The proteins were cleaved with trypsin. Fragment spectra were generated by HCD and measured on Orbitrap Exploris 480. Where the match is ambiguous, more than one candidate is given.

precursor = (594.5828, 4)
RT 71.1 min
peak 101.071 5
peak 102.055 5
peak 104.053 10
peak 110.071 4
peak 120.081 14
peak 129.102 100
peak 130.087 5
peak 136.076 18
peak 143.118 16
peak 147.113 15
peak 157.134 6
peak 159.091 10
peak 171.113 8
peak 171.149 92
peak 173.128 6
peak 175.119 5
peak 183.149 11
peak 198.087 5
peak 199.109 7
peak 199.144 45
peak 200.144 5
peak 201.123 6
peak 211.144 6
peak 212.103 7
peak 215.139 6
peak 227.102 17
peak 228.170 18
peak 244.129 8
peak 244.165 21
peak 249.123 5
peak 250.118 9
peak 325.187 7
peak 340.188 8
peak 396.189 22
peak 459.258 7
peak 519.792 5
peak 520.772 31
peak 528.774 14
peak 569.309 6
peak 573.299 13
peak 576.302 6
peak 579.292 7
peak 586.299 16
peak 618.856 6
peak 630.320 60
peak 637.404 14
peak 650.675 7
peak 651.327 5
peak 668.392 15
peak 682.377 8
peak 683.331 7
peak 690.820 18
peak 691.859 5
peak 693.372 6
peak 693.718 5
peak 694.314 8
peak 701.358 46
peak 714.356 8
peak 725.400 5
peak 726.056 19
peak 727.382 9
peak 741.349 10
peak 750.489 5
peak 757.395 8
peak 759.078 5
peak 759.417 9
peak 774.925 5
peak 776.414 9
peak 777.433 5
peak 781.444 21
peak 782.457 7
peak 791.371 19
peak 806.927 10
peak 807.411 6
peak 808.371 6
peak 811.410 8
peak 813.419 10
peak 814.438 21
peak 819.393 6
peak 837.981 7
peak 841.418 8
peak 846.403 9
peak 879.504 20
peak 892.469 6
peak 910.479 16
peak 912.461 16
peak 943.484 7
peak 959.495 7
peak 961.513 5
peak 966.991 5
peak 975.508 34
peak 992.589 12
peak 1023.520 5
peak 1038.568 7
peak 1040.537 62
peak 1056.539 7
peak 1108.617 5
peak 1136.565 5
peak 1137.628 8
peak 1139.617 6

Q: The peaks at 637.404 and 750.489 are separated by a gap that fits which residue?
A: Measured gap 113.085 versus residue mass 113.084: a match to leucine or isoleucine (L/I).

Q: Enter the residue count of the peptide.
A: Number of residues: 22.

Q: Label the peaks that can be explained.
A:
m/z 147.113: y1
m/z 244.165: y2
m/z 459.258: y4
m/z 573.299: y5
m/z 630.320: y6
m/z 701.358: y7
m/z 814.438: y8
m/z 943.484: y9
m/z 1040.537: y10
m/z 520.772: y10²⁺
m/z 813.419: y15²⁺
m/z 975.508: y18²⁺
m/z 650.675: y18³⁺
m/z 693.372: y19³⁺
m/z 759.417: y21³⁺
m/z 199.144: b2
m/z 637.404: b6
m/z 750.489: b7
m/z 1108.617: b10
m/z 618.856: b11²⁺
m/z 668.392: b12²⁺
m/z 781.444: b14²⁺
m/z 837.981: b15²⁺
m/z 129.102: y1-H2O
m/z 130.087: y1-NH3
m/z 1023.520: y10-NH3
m/z 966.991: y18-NH3²⁺
m/z 171.149: a2
m/z 199.109: int PE-CO
m/z 212.103: int PN
m/z 227.102: int PE
m/z 228.170: int VK
m/z 244.129: int DK
m/z 325.187: int PNI
m/z 340.188: int PEL
m/z 102.055: immonium E
m/z 159.091: immonium W

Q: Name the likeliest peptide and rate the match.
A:
1. VVVKPNIGWDKVPELAGNTNPK | 0.99
Likely interfering peptide: GLVQRPIDLPDGSM[Oxidation]IR [z=3] - b2 171.113, y1 175.119, y5 579.292, y6 694.314, y7 791.371, b8 879.504, b9 992.589